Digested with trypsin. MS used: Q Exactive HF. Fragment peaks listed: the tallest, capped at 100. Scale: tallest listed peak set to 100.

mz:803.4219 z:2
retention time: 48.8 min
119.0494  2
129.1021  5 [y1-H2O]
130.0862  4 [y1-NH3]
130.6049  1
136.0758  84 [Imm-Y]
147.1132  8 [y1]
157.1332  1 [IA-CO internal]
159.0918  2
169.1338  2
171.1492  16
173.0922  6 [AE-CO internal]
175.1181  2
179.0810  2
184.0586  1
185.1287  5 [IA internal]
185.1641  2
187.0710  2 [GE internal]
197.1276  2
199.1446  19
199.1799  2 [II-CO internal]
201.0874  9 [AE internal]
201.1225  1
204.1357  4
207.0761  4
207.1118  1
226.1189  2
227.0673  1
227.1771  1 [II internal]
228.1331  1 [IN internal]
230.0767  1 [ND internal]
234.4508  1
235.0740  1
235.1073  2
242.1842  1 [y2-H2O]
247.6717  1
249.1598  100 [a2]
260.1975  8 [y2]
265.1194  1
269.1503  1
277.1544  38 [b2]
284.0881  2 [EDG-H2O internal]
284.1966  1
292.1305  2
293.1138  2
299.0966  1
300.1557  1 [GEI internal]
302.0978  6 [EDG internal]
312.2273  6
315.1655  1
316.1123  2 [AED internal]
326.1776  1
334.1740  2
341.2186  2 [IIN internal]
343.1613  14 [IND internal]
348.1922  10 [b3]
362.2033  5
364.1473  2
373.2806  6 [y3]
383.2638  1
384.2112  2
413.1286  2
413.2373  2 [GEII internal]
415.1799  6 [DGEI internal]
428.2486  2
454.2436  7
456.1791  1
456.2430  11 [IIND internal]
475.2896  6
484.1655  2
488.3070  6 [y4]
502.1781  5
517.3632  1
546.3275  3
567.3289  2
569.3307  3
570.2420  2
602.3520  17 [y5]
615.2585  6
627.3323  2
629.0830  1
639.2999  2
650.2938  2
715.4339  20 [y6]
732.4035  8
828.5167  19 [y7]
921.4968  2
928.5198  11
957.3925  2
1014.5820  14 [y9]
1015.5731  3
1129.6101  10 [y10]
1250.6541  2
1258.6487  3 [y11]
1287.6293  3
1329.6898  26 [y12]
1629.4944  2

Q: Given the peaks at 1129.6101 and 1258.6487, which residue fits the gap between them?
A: Subtraction gives 129.0386, which matches the residue mass of glutamate (E) (129.0426).

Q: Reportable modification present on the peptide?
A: No, nothing to report.

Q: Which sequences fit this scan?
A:
1. YIAEDGEIINDILK | very strong

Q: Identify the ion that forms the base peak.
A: The peak at m/z 249.1598 is a2: the first 2 residues (YI), charge 1+, minus CO.

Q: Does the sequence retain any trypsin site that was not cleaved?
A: None.